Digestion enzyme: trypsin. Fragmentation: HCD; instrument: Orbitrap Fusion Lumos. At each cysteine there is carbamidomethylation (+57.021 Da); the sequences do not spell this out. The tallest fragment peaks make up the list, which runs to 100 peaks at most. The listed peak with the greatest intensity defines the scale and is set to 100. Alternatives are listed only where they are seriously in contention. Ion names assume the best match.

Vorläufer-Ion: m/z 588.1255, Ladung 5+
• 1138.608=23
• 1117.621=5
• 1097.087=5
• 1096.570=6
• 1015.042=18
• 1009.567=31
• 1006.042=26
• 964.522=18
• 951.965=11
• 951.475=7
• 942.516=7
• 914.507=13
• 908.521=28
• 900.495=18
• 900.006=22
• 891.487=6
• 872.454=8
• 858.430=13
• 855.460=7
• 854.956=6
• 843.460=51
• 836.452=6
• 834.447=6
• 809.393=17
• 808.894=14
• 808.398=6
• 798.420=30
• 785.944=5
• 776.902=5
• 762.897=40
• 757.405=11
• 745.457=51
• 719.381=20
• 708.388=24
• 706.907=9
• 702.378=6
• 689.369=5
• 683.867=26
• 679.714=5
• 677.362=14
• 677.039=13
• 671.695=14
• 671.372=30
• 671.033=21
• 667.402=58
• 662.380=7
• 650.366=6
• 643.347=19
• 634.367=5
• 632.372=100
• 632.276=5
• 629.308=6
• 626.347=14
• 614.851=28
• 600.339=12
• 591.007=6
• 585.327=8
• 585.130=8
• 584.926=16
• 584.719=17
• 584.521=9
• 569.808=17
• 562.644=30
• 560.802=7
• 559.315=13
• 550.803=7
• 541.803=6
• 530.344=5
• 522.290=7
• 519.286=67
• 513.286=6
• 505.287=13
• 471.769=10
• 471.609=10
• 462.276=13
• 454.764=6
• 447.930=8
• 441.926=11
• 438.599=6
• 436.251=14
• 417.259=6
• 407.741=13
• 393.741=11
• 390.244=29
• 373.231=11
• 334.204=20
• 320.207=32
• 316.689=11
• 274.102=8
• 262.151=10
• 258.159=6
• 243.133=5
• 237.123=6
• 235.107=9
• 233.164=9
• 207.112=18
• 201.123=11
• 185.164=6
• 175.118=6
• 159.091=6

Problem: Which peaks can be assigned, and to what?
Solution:
175.118	y1
262.151	y2
390.244	y3
519.286	y4
632.372	y5
316.689	y5(2+)
745.457	y6
373.231	y6(2+)
908.521	y7
454.764	y7(2+)
1009.567	y8
505.287	y8(2+)
1138.608	y9
569.808	y9(2+)
626.347	y10(2+)
683.867	y11(2+)
719.381	y12(2+)
762.897	y13(2+)
798.420	y14(2+)
854.956	y15(2+)
689.369	y19(3+)
708.388	y20(3+)
757.405	y21(3+)
417.259	b3
530.344	b4
667.402	b5
334.204	b5(2+)
407.741	b6(2+)
436.251	b7(2+)
942.516	b8
471.769	b8(2+)
522.290	b9(2+)
550.803	b10(2+)
614.851	b11(2+)
447.930	b12(3+)
706.907	b13(2+)
471.609	b13(3+)
785.944	b15(2+)
843.460	b16(2+)
562.644	b16(3+)
900.006	b17(2+)
600.339	b17(3+)
964.522	b18(2+)
643.347	b18(3+)
1015.042	b19(2+)
677.039	b19(3+)
1096.570	b20(2+)
891.487	y7-NH3
560.802	y9-H2O(2+)
650.366	b5-NH3
513.286	b9-H2O(2+)
541.803	b10-H2O(2+)
662.380	b12-H2O(2+)
834.447	b16-H2O(2+)
1006.042	b19-H2O(2+)
233.164	a2
584.521	precursor-H2O(5+)
584.719	precursor-NH3(5+)
243.133	int. IE
274.102	int. SAD
584.926	precursor-NH3(5+) isotope
585.130	precursor-NH3(5+) 2nd isotope
585.327	precursor-NH3(5+) 3rd isotope
855.460	y15(2+) isotope

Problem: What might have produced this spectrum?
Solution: FIRIHFGATGKLASADIETYLLEKSR
Reliability: 0.99

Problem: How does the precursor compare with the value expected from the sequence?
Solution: By calculation the m/z is 588.1257, which means an error of -0.3 ppm.

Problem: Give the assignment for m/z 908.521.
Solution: Identity of m/z 908.521: y7 - the last 7 residues (YLLEKSR), charge 1+.

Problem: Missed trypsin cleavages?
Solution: The enzyme failed to cut after R3, K11 and K24, giving a count of 3.